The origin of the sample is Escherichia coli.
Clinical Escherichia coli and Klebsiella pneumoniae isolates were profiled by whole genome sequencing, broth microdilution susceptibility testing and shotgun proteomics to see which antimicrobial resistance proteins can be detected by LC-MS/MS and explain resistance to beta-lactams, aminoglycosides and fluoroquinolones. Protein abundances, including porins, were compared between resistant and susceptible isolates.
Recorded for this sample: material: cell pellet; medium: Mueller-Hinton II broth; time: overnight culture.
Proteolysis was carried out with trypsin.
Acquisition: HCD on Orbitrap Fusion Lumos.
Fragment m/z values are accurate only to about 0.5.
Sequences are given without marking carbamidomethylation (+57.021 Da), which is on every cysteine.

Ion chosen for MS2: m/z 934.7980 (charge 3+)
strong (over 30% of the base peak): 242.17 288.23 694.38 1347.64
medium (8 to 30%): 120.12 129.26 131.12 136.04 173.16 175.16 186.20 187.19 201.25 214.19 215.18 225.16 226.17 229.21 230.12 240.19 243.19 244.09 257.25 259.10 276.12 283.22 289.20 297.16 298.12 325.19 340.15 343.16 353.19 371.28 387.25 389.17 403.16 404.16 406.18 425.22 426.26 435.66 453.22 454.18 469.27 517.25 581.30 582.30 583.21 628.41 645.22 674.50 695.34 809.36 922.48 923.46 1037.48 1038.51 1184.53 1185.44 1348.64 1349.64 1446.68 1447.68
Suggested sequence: LQM(+15.99)QQLQQN(+0.98)NIVYFDLDKYDIR
Confidence: speculative, 30%
Could also be: LQM(+15.99)QQLQQNN(+0.98)IVYFDLDKYDIR [speculative, 30%]; LQM(+15.99)QQLQ(+0.98)QNNIVYFDLDKYDIR [speculative, 15%]; LQM(+15.99)QQLQQ(+0.98)NNIVYFDLDKYDIR [speculative, 15%]
From protein: Peptidoglycan-associated lipoprotein (pal, P0A913); Protein positions: 60-81; Organism: Escherichia coli; Neutral mass: 2801.372 Da
Marked peaks (first sequence): y2 at 288.23 | b2 at 242.17 | y5 at 694.38 | y10 at 1347.64 | y10 isotope at 1348.64 | y7 at 922.48 | y1 at 175.16 | y9 at 1184.53 | y8 at 1037.48 | y5 isotope at 695.34 | y11 isotope at 1447.68 | y9 isotope at 1185.44 | Imm-Y at 136.04 | y7 isotope at 923.46 | y11 at 1446.68 | y6 at 809.36 | b4 at 517.25 | b3 at 389.17 | Imm-F at 120.12 | b5 at 645.22 | a2 at 214.19 | y8 isotope at 1038.51 | y10++ at 674.50 | y3 at 403.16